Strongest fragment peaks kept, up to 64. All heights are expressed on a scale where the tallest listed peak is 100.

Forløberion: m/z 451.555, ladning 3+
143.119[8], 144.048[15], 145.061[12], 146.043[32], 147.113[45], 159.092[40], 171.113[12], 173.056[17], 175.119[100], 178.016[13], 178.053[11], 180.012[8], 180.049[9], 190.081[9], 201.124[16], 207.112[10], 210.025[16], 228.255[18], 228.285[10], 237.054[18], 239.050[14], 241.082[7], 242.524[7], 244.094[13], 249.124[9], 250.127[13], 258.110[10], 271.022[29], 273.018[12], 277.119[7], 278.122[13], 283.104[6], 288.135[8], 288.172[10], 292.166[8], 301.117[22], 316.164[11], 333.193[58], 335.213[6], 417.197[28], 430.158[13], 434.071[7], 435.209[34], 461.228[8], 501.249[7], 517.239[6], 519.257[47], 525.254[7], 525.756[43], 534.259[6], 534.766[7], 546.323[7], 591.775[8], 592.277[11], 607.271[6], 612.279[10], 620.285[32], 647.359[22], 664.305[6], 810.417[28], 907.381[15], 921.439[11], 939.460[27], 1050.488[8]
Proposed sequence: LGDQEYKGEWK
How sure: 99%
Not ruled out: nothing close
Mods: none
Theoretical neutral mass: 1351.6408 Da
Explained intensity: 43%
Measured neutral mass: 1351.643 Da
Order not shown by the fragments: G8-E9
Identified fragments: {"y1": 147.113, "y2": 333.193, "y4": 519.257, "y5": 647.359, "y6": 810.417, "y7": 939.460, "y8^2": 534.259, "y9^2": 591.775, "y10^2": 620.285, "b2": 171.113, "y2-NH3": 316.164, "y4-H2O": 501.249, "y7-H2O": 921.439, "y7-H2O^2": 461.228, "y8-NH3": 1050.488, "y8-H2O^2": 525.254, "y8-NH3^2": 525.756, "a2": 143.119, "internal GDQ": 301.117, "internal GDQE": 430.158, "imm(W)": 159.092, "y8^2 iso1": 534.766}

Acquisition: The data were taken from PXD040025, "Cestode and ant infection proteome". The sample material stems from Temnothorax nylanderi. The proteins were cleaved with trypsin. Setup: Q Exactive HF, HCD.